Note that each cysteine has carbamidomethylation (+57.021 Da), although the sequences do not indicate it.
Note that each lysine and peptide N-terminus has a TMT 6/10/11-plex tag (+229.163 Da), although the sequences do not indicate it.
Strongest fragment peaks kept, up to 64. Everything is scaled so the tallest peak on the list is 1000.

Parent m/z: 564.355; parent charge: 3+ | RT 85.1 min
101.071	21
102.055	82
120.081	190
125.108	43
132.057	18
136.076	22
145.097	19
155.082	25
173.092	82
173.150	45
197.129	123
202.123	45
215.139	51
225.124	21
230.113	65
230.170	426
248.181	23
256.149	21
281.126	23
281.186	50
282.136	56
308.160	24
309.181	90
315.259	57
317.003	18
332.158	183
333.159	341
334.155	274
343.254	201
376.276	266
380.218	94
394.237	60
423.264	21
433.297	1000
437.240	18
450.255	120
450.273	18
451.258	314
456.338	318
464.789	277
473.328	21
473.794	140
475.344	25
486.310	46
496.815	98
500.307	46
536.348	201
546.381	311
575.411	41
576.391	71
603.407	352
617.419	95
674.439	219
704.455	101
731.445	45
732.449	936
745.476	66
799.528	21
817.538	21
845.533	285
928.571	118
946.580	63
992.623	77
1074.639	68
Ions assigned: y1 +K at 376.276; y2 +G at 433.297; y3 +L at 546.381; y4 +A at 617.419; y5 +G at 674.439; y6 +A at 745.476; y11^3 at 450.273; b1 +I at 343.254; b2 +L at 456.338; b3 +F at 603.407; b4 +E at 732.449; b5 +I at 845.533; b6 +T at 946.580; b8 +AG at 1074.639; b6-H2O at 928.571; a1 at 315.259; a3 at 575.411; a4 at 704.455; a5 at 817.538; int. TA-CO at 145.097; int. TA-H2O at 155.082; int. TA at 173.092; int. IT-H2O at 197.129; int. IT at 215.139; int. TAG at 230.113; Imm-E at 102.055; Imm-F at 120.081; cleaved tag at 230.170
Proposed sequence: ILFEITAGALGK (high)
Modified residues: only the fixed ones | Explained intensity: 65% | From protein: Charged multivesicular body protein 3 (Chmp3, Q9CQ10) | Residues: 168-179

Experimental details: The sample analysed here came from Mus musculus. The study examines how protein isoform usage in the mouse heart changes with age and with isoproterenol-induced pathological hypertrophy, compared with the fetal gene program. Adult and aged mice of both sexes received saline or isoproterenol by osmotic pump for 7 or 14 days. Left ventricle proteomes were multiplexed with TMT 10-plex. The sample: strain: C57BL/6J; material: heart left ventricle. Proteins were proteolysed with trypsin. Recorded with HCD fragmentation (instrument: Q Exactive).